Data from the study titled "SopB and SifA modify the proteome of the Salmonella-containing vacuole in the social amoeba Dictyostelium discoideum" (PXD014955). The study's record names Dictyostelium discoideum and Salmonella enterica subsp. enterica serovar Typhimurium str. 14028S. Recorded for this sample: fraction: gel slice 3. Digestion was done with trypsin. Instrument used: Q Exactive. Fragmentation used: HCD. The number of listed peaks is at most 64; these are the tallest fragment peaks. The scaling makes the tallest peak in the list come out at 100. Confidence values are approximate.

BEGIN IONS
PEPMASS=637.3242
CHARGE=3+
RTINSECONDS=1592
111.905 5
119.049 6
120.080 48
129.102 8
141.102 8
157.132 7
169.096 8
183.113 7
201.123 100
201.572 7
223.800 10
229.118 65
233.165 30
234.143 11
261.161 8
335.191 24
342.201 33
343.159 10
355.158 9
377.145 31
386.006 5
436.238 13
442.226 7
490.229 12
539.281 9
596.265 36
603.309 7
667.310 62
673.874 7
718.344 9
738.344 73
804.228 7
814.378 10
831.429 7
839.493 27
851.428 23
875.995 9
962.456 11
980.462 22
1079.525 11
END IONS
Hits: {"DLLFNDLVELAAC[Carbamidomethyl]TTSK": 0.99}
Modifications: carbamidomethylation on C13
Elemental formula: C83H136N20O29S
Theoretical neutral mass: 1908.9503 Da
Mass error: +0.3 ppm
Explained intensity: 78%
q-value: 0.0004
Protein match: Myosin ID heavy chain (myoD, P34109)
Residues: 519-535
Species: Dictyostelium discoideum
Residues whose order the peaks leave open: D1-L2, F4-N5, S16-K17
Ion assignments:
mz,ion
120.08,imm(F)
129.10,y1-H2O
201.12,a2
229.12,b2
234.14,y2
335.19,y3
342.20,b3
343.16,NDL internal
377.15,FND internal
436.24,y4
442.23,NDLV internal
490.23,LFND internal
596.27,y5
603.31,b5
667.31,y6
718.34,b6
738.34,y7
831.43,b7
851.43,y8
962.46,y9-H2O
980.46,y9
1079.53,y10